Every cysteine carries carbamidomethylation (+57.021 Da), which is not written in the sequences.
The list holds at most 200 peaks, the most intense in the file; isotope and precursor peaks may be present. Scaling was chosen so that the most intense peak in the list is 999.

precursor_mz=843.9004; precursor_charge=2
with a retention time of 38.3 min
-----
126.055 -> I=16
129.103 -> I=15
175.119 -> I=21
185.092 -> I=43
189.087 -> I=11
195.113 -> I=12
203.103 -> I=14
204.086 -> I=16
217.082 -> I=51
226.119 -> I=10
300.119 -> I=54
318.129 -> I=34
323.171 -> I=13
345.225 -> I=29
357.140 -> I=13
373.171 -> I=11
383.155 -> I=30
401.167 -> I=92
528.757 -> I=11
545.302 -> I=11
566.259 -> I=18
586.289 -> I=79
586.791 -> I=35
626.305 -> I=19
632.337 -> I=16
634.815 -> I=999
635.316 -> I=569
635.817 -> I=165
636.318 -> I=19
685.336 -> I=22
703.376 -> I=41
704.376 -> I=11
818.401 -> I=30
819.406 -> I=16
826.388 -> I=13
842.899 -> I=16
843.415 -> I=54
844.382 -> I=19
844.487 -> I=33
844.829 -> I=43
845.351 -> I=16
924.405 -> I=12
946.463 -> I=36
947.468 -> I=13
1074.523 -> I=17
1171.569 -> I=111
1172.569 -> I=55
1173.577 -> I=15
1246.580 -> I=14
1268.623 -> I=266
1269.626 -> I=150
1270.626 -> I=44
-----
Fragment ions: 175.12 -> y1, 185.09 -> int TT-H2O, 189.09 -> a2, 195.11 -> int PP, 203.10 -> int TT, 217.08 -> b2, 226.12 -> int PQ, 300.12 -> b3-H2O, 318.13 -> b3, 323.17 -> int PPQ, 345.23 -> y3, 401.17 -> b4-H2O, 528.76 -> y10-H2O^2, 545.30 -> y5, 566.26 -> int PPQQD, 586.29 -> y11^2, 586.79 -> y11^2 iso1, 626.31 -> y12-NH3^2, 632.34 -> y6, 634.82 -> y12^2, 635.32 -> y12^2 iso1, 635.82 -> y12^2 iso2, 636.32 -> y12^2 iso3, 685.34 -> y13^2, 703.38 -> y7, 704.38 -> y7 iso1, 818.40 -> y8, 819.41 -> y8 iso1, 946.46 -> y9, 947.47 -> y9 iso1, 1074.52 -> y10, 1171.57 -> y11, 1172.57 -> y11 iso1, 1173.58 -> y11 iso2, 1268.62 -> y12, 1269.63 -> y12 iso1, 1270.63 -> y12 iso2
Peptide call: TDTTPPQQDASAEGLR (very strong, 99%)
Modified residues: none | Formula: C68H111N21O29 | Error: +0.3 ppm | Explained intensity: 91% | Bonds covered: 12 of 15 | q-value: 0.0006 | Protein's organism: Giardia intestinalis | Measured neutral mass: 1685.786 Da | Order not shown by the fragments: T1-D2, A12-E13, G14-L15

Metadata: Biological source: Giardia lamblia ATCC 50803. Proteolysis was carried out with trypsin. Acquisition details: instrument Q Exactive Plus, fragmentation HCD.